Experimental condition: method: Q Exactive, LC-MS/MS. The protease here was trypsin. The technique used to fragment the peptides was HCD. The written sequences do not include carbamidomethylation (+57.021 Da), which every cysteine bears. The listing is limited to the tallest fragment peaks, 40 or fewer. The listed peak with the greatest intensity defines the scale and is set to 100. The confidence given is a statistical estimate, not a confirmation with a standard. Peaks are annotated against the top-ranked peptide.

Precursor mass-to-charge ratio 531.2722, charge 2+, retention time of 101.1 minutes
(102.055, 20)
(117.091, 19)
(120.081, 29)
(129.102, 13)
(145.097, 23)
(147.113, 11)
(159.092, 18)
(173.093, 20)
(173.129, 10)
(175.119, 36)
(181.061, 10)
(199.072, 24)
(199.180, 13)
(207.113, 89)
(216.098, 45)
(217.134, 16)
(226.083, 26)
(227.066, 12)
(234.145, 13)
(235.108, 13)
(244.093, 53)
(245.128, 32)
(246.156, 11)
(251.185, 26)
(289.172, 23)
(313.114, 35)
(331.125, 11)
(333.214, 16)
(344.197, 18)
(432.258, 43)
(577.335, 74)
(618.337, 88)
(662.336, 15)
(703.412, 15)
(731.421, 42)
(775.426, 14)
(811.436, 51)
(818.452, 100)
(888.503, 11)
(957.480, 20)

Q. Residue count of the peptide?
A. It has 9 residues.

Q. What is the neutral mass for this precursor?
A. It is 1060.530 Da, since (m/z − 1.00728) × 2 gives that value.

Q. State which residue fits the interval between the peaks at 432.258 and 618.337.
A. Here the gap is 186.079, a match for tryptophan (W) with its residue mass of 186.079.

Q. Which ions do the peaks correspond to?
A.
- 175.12: y(1) +R
- 246.16: y(2) +A
- 432.26: y(4) +SV
- 618.34: y(5) +W
- 731.42: y(6) +L
- 818.45: y(7) +S
- 244.09: b(2) +NE
- 331.13: b(3) +S
- 226.08: b(2)-H2O
- 227.07: b(2)-NH3
- 313.11: b(3)-H2O
- 216.10: a(2)
- 102.06: imm(E)
- 159.09: imm(W)

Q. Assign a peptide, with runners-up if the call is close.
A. NESLWSVAR - confident

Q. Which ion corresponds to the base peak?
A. Identity of m/z 818.452: y(7) - the last 7 residues (SLWSVAR), charge 1+.

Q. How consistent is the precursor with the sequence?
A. We calculate m/z 531.2724, so the error is -0.3 ppm.

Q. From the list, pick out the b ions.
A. b2 and b3.

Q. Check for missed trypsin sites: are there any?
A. No site was missed.